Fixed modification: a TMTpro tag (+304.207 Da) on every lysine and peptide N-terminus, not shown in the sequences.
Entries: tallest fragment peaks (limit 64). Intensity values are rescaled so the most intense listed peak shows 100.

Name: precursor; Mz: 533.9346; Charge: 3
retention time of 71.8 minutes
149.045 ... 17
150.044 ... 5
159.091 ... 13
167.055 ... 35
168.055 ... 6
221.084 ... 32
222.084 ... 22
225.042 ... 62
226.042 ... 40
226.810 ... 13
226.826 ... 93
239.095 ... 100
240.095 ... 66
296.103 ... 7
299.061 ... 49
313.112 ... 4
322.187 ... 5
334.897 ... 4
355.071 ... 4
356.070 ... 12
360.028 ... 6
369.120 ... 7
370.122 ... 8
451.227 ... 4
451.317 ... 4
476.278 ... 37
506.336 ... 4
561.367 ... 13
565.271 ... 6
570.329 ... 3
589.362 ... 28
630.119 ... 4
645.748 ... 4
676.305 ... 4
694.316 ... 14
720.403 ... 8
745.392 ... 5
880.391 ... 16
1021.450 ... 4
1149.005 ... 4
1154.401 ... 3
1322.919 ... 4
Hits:
1. GNIMWENEFR	0.99
Molecular formula: C65[13C]7H107N17[15N]2O20S
Calculated monoisotopic mass: 1598.7836 Da
Error: -1.0 ppm
Bond coverage: 7 of 9
Measured neutral mass: 1598.782 Da
Residues whose order the peaks leave open: G1-N2, F9-R10
Peak annotations:
159.091  W immonium
322.187  y2+
451.227  y3+
476.278  b2+
561.367  a3+
565.271  y4+
589.362  b3+
676.305  y5-H2O+
694.316  y5+
720.403  b4+
880.391  y6+

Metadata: Digestion protease: trypsin. Spectra were acquired on Orbitrap Fusion Lumos.